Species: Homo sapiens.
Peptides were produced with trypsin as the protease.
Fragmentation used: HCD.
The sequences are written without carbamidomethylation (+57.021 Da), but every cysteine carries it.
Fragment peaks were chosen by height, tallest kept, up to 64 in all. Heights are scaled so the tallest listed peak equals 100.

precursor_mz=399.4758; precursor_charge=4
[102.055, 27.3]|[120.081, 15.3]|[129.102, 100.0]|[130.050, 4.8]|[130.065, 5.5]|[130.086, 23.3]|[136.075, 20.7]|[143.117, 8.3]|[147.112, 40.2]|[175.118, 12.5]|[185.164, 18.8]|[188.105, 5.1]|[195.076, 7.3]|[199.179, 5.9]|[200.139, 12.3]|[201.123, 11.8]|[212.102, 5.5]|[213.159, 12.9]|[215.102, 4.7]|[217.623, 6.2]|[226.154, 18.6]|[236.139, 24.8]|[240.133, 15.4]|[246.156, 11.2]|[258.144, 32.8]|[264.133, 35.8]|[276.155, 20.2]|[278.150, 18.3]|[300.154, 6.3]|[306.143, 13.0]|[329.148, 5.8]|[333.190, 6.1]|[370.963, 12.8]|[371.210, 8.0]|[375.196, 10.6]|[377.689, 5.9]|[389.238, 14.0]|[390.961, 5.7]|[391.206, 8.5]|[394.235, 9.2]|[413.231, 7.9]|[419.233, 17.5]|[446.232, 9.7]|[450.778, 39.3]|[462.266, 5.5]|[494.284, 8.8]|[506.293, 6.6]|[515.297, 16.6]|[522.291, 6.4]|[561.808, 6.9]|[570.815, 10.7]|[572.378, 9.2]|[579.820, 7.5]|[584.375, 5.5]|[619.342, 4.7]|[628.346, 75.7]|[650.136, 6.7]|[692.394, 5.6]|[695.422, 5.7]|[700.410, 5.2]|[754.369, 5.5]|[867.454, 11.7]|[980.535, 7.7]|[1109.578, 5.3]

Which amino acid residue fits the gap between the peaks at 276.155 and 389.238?
The gap equals 113.083 and corresponds to leucine or isoleucine (L/I), which has a residue mass of 113.084.

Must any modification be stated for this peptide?
No, there is none to report.

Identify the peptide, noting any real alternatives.
NPKPEELREIIEK, 0.99

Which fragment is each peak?
y1-18 = 129.10 | y10^2+ = 628.35 | y1 = 147.11 | y7^2+ = 450.78 | y2-18 = 258.14 | imm(E) = 102.06 | y1-17 = 130.09 | y2 = 276.16 | y10^3+ = 419.23 | y8^2+ = 515.30 | y3 = 389.24 | y12^4+ = 370.96 | y9-18^2+ = 570.82 | y6^2+ = 394.24 | y12^3+ = 494.28 | y9^2+ = 579.82 | b2-17 = 195.08 | y8-18^2+ = 506.29 | y11^2+ = 692.39 | b2 = 212.10 | int PEELRE = 754.37 | y10-18^2+ = 619.34